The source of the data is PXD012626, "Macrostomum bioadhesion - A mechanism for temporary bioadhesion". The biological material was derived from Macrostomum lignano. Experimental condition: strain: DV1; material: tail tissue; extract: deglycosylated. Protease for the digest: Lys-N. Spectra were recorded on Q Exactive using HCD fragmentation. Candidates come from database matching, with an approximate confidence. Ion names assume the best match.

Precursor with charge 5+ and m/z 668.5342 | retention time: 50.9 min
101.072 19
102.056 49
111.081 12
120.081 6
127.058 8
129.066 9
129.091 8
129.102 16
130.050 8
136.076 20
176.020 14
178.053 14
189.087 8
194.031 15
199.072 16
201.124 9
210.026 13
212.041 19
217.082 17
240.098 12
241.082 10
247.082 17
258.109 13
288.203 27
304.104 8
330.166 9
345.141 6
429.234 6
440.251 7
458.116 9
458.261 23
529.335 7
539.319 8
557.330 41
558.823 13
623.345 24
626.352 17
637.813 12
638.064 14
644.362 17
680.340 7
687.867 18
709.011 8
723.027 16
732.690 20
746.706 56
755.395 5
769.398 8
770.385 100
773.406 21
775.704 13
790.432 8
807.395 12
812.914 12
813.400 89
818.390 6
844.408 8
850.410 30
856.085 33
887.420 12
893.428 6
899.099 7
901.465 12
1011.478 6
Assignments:
ion	m/z
imm(Q)	101.07
imm(E)	102.06
imm(Y)	136.08
internal SE-CO	189.09
internal SE-H2O	199.07
internal SL	201.12
internal SE	217.08
internal EQ-H2O	240.10
internal EQ	258.11
y_2	288.20
internal SLE	330.17
internal SEQ	345.14
internal SLEV	429.23
b_4-H2O	440.25
b_4	458.26
a_5	529.34
b_5-H2O	539.32
b_5	557.33
y_9^2	558.82
y_10^2	623.35
b_6-H2O	626.35
b_6	644.36
y_16^3	680.34
y_11^2	687.87
y_17^3	723.03
y_18^3	746.71
b_7-H2O	755.40
y_12^2	769.40
y_19^3	770.39
b_7	773.41
y_13^2	812.91
y_20^3	813.40
y_21^3	856.09
y_22^3	899.10
b_8	901.47
Rank 1: KSLEVSEQEAAQREESYEETIRELTDRL, confident, 99%
Modified residues: none; Monoisotopic mass: 3337.6274 Da; Backbone bonds with an ion: 15 of 27; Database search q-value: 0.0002